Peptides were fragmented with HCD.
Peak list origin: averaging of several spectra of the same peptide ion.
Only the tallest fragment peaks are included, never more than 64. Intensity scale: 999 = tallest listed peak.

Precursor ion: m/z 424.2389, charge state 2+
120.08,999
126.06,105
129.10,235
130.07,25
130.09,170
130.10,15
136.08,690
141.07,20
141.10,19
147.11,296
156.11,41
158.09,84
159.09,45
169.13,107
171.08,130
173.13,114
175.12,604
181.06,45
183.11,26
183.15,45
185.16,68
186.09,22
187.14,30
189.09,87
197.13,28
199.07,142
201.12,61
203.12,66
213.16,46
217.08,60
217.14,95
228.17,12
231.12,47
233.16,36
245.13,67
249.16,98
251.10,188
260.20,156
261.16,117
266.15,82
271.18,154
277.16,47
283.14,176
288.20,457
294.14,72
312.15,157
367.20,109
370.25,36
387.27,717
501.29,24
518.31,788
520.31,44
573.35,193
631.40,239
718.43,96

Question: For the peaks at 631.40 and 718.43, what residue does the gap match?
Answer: For a gap of 87.03, the match is serine (S), with residue mass 87.03.

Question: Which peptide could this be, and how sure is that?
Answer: ESLMVLR - highly likely; or ESLMVIR - less likely
Leucine and isoleucine cannot be told apart here.

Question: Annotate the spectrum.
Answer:
  158.09 y1-NH3
  173.13 int. SL-CO
  175.12 y1
  183.11 int. SL-H2O
  185.16 int. VL-CO
  189.09 a2
  199.07 b2-H2O
  201.12 int. SL
  203.12 int. MV-CO
  213.16 int. VL
  217.08 b2
  217.14 int. LM-CO
  231.12 int. MV
  245.13 int. LM
  271.18 y2-NH3
  288.20 y2
  312.15 b3-H2O
  370.25 y3-NH3
  387.27 y3
  501.29 y4-NH3
  518.31 y4
  631.40 y5
  718.43 y6